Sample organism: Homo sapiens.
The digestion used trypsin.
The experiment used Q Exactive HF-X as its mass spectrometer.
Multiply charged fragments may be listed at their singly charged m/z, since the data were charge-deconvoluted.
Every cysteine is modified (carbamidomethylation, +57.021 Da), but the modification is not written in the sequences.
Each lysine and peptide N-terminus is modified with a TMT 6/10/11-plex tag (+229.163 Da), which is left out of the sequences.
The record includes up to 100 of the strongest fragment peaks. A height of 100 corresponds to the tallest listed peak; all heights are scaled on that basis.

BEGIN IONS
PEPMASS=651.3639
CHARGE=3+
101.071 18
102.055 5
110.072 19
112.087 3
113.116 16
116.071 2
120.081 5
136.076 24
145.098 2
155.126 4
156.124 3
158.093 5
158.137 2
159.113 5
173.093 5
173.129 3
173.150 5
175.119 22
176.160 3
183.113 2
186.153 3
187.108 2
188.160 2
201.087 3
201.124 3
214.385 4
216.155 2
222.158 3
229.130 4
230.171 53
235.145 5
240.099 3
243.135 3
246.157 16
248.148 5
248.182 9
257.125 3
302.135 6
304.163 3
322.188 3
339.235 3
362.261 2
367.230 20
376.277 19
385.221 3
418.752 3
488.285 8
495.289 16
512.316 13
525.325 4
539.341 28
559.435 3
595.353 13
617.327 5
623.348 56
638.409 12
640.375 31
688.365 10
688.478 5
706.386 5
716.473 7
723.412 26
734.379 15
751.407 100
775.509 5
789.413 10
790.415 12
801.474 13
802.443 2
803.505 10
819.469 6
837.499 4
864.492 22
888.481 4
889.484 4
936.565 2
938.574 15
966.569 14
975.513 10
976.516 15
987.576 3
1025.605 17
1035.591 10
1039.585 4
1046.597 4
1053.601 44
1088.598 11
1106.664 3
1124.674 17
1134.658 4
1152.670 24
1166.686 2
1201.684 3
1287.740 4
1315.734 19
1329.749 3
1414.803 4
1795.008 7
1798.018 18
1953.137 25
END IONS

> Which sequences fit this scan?
HQQQLLSVTAELEAR
Probability: 0.99
Could also be: none in contention

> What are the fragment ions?
imm(Q) 101.07
imm(E) 102.06
imm(H) 110.07
imm(R-NH3) 112.09
y1-NH3+ 158.09
y1+ 175.12
y2-NH3+ 229.13
intact tag 230.17
y2+ 246.16
b2++ 248.15
TAE internal 302.14
a1+ 339.24
b1+ 367.23
y4+ 488.29
b2+ 495.29
a3+ 595.35
y5+ 617.33
b3+ 623.35
y6+ 688.37
a4+ 723.41
b4-NH3+ 734.38
b4+ 751.41
y7+ 789.41
b5+ 864.49
y8+ 888.48
b14++ 889.48
y9+ 975.51
b7-H2O+ 1046.60
y10+ 1088.60
y11+ 1201.68
y12+ 1329.75